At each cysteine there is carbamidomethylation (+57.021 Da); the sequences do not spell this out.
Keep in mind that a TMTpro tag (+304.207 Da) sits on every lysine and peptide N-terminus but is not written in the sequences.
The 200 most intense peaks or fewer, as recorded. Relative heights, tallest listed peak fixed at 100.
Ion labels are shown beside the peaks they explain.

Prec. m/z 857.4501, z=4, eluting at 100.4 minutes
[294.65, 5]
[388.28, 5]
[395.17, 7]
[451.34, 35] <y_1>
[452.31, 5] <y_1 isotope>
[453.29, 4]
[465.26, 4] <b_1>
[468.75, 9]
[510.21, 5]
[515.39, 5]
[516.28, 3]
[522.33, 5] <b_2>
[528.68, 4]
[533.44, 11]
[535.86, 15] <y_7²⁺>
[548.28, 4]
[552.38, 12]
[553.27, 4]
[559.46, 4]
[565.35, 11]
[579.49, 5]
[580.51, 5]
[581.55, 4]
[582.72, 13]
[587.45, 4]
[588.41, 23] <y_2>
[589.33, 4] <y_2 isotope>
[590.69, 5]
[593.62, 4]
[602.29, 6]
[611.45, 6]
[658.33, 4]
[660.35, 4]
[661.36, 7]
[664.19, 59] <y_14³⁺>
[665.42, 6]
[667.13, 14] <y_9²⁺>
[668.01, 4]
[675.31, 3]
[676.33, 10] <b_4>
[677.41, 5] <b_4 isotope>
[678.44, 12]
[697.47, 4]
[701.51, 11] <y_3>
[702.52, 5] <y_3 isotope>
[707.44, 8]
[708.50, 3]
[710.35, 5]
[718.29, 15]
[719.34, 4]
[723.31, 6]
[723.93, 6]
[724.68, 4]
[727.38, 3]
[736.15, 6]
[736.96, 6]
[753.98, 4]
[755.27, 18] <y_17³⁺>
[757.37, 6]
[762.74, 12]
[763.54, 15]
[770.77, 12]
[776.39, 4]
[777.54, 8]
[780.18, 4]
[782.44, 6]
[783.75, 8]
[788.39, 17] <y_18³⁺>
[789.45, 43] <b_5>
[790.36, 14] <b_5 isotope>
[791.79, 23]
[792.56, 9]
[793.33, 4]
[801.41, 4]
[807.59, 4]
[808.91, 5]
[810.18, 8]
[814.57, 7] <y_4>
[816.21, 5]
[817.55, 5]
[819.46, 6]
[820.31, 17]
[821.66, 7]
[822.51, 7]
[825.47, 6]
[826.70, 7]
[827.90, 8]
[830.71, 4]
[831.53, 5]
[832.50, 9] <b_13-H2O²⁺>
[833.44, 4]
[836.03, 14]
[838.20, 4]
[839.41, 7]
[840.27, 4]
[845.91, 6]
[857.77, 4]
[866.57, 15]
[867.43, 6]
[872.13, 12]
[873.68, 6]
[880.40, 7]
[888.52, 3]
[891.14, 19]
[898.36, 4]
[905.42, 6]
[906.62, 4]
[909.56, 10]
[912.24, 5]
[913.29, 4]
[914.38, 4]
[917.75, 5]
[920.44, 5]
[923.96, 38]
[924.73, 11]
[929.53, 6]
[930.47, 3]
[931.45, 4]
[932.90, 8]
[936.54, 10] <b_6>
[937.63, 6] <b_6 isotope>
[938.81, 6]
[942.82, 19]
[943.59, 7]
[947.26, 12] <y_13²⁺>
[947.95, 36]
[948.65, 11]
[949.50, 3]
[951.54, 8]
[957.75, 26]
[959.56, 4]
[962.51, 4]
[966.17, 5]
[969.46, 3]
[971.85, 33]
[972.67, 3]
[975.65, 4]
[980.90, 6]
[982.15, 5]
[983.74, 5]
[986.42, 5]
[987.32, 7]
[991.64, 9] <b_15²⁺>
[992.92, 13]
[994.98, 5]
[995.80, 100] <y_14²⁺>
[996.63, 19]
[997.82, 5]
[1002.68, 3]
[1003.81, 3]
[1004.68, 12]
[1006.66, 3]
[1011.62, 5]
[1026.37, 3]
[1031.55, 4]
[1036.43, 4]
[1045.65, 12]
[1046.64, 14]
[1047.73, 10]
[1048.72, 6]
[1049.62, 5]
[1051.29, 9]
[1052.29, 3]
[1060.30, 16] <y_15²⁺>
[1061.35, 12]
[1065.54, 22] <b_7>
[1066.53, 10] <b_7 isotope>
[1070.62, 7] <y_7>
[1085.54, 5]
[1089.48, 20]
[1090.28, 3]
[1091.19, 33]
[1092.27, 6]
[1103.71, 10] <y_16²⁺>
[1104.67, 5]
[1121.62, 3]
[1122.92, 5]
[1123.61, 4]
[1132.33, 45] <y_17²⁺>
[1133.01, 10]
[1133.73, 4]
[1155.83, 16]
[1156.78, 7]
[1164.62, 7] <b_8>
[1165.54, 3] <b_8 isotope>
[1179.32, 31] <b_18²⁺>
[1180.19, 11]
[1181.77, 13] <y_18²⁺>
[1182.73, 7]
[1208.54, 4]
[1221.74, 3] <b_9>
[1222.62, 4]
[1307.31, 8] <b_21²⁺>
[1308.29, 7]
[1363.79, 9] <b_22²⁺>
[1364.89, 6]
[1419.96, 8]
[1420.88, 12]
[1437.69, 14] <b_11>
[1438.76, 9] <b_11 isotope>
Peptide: CGPGLFEVGSEPFYHLFDGQALLHK
Confidence: 0.99
Next best: -
Mass error: -0.4 ppm
Backbone bonds with an ion: 18 of 24
Protein match: Retinoid isomerohydrolase (RPE65, Q16518)
Order not shown by the fragments: P3-G4, F13-H15, F17-D18, G19-A21

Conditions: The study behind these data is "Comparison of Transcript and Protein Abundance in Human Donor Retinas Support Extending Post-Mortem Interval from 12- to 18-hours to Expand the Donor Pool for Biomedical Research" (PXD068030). The sample comes from Homo sapiens. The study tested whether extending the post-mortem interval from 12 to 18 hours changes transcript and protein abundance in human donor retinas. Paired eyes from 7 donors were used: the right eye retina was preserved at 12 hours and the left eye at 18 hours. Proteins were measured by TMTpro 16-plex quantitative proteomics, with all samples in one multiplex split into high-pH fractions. Sample conditions: material: retina (macular punch inferior to fovea); mixed in multiplex: post-mortem interval 12 h and 18 h, 7 donors; fraction: high pH fraction 33% acetonitrile. The protease used was trypsin. Fragmentation was carried out by CID, with Orbitrap Eclipse as the instrument. Expect fragment mass errors of up to 0.5 m/z.